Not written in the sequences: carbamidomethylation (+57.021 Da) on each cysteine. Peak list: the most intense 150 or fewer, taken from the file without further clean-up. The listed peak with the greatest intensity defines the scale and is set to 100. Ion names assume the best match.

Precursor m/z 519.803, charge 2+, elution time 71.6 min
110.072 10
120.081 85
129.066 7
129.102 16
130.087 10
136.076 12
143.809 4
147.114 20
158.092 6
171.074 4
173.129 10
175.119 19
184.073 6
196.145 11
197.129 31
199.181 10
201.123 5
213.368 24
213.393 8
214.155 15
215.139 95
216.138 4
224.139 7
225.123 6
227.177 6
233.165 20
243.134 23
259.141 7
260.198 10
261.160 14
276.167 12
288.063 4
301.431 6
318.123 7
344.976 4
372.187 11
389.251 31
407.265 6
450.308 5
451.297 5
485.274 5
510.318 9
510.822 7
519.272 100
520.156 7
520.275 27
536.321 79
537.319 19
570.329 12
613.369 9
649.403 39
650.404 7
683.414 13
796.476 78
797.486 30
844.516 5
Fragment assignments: y1 175.12, y2 276.17, y3 389.25, y4 536.32, y5 649.40, y6 796.48, b2 243.13, y1-NH3 158.09, y2-NH3 259.14, b2-H2O 225.12, b4-H2O 485.27, a2 215.14, internal IF-CO 233.17, internal IF 261.16, imm(F) 120.08, y4 M+1 537.32, y5 M+1 650.40, y6 M+1 797.49
Peptide call: EIFLFITR [99%]
Modifications: none
Molecular formula: C51H79N11O12
Calculated monoisotopic mass: 1037.5910 Da
Bond coverage: 6 of 7
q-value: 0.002
Taxon: Danio rerio
Measured neutral mass: 1037.591 Da
Order not fixed by the main ion series: E1-I2

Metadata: Sample origin: Danio rerio. Recorded for this sample: material: gastrointestinal tract. Proteins were cut into peptides with trypsin. Mass spectrometer Q Exactive HF, fragmentation HCD.